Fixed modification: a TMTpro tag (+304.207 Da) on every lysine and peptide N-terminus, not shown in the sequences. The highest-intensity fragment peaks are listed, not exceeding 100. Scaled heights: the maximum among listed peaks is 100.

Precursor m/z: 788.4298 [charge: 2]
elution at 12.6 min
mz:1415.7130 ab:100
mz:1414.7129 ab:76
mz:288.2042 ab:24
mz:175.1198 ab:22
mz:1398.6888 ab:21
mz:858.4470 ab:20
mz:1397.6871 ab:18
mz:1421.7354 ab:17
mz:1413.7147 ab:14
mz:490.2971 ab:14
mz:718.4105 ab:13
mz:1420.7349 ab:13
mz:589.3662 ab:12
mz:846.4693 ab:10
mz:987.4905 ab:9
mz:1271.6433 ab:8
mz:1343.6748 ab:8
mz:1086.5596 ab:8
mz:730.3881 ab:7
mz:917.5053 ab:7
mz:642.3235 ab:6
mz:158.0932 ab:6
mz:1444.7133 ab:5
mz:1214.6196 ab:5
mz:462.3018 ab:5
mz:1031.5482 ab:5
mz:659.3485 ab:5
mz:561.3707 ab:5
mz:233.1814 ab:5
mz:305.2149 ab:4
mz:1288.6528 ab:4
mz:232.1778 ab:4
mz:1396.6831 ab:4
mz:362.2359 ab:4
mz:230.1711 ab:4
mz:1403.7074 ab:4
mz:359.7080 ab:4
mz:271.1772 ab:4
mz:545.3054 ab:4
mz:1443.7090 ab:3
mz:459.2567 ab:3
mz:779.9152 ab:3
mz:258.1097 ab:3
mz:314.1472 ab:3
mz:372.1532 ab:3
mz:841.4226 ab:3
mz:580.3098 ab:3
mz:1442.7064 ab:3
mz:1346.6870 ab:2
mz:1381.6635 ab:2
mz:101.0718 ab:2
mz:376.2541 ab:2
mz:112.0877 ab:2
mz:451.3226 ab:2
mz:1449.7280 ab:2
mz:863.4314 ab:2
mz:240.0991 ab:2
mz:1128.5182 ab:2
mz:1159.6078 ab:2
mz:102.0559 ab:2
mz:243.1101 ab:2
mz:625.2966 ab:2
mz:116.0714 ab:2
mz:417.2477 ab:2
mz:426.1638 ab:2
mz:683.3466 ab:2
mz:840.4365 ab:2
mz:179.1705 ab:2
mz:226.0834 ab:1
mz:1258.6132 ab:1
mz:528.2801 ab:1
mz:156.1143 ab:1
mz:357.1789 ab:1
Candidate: GQVEQANQELR
Conf.: 99%
Modified residues: only the fixed ones
Molecular formula: C59[13C]7H111N19[15N]2O23
Monoisotopic mass: 1574.8337 Da
Mass error: +7.2 ppm
Backbone bonds with an ion: 10 of 10
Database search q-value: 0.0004
Measured neutral mass: 1574.845 Da
Interpreted peaks: [(175.1198, "y_1+"), (288.2042, "y_2+"), (417.2477, "y_3+"), (545.3054, "y_4+"), (659.3485, "y_5+"), (730.3881, "y_6+"), (858.4470, "y_7+"), (987.4905, "y_8+"), (1086.5596, "y_9+"), (1214.6196, "y_10+"), (362.2359, "b_1+"), (490.2971, "b_2+"), (589.3662, "b_3+"), (718.4105, "b_4+"), (846.4693, "b_5+"), (917.5053, "b_6+"), (1031.5482, "b_7+"), (1159.6078, "b_8+"), (1288.6528, "b_9+"), (158.0932, "y_1-NH3+"), (271.1772, "y_2-NH3+"), (528.2801, "y_4-NH3+"), (642.3235, "y_5-NH3+"), (840.4365, "y_7-H2O+"), (841.4226, "y_7-NH3+"), (462.3018, "a_2+"), (561.3707, "a_3+"), (779.9152, "parent-NH3++"), (314.1472, "int(QAN)"), (357.1789, "int(QVE)"), (372.1532, "int(NQE)"), (101.0718, "immonium Q"), (102.0559, "immonium E"), (112.0877, "immonium R-NH3"), (305.2149, "cleaved tag")]

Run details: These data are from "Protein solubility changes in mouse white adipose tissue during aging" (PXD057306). This one is from Mus musculus. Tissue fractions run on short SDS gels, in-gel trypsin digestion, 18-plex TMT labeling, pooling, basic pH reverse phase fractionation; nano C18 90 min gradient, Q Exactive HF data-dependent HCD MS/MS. Conditions of this sample: run type: fraction series; material: white adipose tissue; fraction: basic pH reverse phase fraction 12. The proteins were cleaved with trypsin. MS instrument: Q Exactive HF | fragmentation: HCD.